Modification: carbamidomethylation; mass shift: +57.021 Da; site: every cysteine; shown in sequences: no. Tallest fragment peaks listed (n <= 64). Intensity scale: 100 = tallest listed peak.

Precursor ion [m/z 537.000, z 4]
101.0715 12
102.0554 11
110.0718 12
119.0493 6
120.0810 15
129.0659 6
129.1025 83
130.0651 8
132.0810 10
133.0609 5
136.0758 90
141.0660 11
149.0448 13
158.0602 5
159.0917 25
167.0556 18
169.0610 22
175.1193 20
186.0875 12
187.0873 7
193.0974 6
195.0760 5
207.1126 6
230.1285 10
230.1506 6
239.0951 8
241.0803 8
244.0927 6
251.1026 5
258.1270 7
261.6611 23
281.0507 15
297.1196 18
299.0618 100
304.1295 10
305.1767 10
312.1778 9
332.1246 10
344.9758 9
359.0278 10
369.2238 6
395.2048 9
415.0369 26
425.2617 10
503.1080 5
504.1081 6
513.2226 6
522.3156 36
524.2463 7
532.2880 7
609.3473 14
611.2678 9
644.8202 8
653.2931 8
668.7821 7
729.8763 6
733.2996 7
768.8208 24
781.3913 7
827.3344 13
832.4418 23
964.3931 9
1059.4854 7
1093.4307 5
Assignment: EGQEDQGLTKDYGN(+0.98)SPLHR
ID confidence: firm
PTMs: deamidation on N14 | Chemical formula: C89H137N27O35 | Intensity explained: 36% | Backbone bonds with an ion: 9 of 18 | Protein: Polypyrimidine tract-binding protein 1 (PTBP1, P26599) | Position in protein: 445-463 | Organism: Homo sapiens | Neutral mass: 2143.971 Da | Residues whose order the peaks leave open: E1-Q6, G7-L8, T9-K10, D11-Y12, G13-N14
Fragment ions:
136.08 → immonium Y
522.32 → y4
768.82 → b14++
261.66 → y4++
169.06 → b2-H2O
175.12 → y1
297.12 → b3-H2O
609.35 → y5
110.07 → immonium H
101.07 → immonium Q
102.06 → a1
305.18 → y5++
425.26 → y3
312.18 → y2
644.82 → y11++
781.39 → y7
1059.49 → y9
729.88 → y13++

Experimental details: Sample from Homo sapiens. Sample conditions: material: peripheral blood mononuclear cells; treatment: inflammatory stimulation plus dexamethasone; extract: nuclear proteins; method: Q Exactive LC-MS/MS. The enzyme used for digestion was trypsin. Fragmentation was done with HCD.